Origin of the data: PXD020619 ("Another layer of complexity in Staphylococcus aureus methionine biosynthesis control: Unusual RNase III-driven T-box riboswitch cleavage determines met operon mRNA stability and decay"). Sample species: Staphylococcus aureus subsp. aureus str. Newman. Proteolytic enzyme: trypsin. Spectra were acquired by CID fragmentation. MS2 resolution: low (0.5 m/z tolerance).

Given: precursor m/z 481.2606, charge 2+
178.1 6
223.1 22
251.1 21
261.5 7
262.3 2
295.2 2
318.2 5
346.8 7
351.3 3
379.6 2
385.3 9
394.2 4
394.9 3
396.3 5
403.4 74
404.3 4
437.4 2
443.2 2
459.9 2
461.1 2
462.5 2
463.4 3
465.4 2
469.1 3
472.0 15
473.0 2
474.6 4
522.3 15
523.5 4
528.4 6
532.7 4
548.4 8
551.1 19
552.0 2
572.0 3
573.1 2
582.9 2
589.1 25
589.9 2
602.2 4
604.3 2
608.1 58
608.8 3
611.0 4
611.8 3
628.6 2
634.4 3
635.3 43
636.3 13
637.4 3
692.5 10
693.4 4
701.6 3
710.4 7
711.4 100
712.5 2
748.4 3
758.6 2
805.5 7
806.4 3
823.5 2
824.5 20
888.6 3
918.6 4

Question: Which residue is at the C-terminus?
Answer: The residue is arginine (R).

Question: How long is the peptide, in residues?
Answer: It has 7 residues.

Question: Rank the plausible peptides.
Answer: HIYSIYR[Label:13C(6)15N(4)], probable

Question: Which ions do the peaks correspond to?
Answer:
223.1: a2
251.1: b2
396.3: b3-H2O
472.0: parent-H2O²⁺
548.4: y4
711.4: y5
712.5: y5+i
824.5: y6

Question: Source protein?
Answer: GTP pyrophosphokinase (relA, P0A0F0), residues 251 to 257; it is shared, with other genes numbering 11.

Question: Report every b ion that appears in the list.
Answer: b2.

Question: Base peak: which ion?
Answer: For m/z 711.4, the assignment is y5: the last 5 residues (YSIYR), charge 1+.